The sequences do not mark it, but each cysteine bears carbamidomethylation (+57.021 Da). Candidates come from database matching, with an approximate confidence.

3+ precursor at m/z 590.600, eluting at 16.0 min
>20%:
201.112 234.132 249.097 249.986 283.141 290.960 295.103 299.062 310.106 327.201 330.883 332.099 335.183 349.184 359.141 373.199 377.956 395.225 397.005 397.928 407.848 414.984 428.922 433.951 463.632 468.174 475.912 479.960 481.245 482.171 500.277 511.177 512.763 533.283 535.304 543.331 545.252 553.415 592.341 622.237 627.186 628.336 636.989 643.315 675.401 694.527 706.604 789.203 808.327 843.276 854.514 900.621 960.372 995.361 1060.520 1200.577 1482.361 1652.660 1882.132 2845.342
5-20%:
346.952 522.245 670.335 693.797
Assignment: YFDSEDSNALQIDPR [tentative]
Neutral mass: 1768.778 Da
Fragment ions:
y(5) 628.336
y(4) 500.277
a(2) 283.141

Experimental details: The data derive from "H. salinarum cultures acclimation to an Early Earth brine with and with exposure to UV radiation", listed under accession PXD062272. Organism(s): Halobacterium salinarum NRC-1. Sample details: strain: NRC-1; material: cell envelope extract; extract: cell envelope proteins, tryptic digest. The proteins underwent trypsin digestion. Instrument | maXis.